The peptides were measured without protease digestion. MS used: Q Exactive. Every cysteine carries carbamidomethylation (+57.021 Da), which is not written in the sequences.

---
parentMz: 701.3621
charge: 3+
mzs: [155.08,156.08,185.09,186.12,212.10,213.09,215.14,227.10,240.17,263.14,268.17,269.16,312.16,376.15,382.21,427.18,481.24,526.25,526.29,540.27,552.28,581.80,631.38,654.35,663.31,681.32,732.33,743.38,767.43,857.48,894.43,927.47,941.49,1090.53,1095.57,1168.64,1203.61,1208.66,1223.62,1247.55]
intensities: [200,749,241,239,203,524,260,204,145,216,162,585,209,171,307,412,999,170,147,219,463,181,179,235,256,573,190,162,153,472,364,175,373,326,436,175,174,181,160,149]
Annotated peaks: 156.08 = y1 +H | 269.16 = y2 +I | 481.24 = y4 +PD | 552.28 = y5 +A | 681.32 = y6 +E | 894.43 = y8 +NV | 654.35 = b6 | 767.43 = b7 +I | 941.49 = b9 +SS | 1095.57 = b11 +PG | 1208.66 = b12 +I | 663.31 = y6-18 | 155.08 = internal PG | 185.09 = internal SP | 213.09 = internal PD | 268.17 = internal PGI | 312.16 = internal VPD | 382.21 = internal PGIN | 427.18 = internal PDVD | 540.27 = internal PDVDI
Top candidate: KVPDVDISSPGINVEAPDIH [confident]
Molecular formula: C92H148N24O32
Calculated mass: 2101.0691 Da
Matched intensity: 65%
Bond coverage: 10 of 19
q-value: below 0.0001
Source protein: AHNAK nucleoprotein (Ahnak, E9Q616)
Species: Mus musculus
Neutral mass: 2101.064 Da
Order taken from the database: K1-D6, P10-G11, N13-V14, P17-D18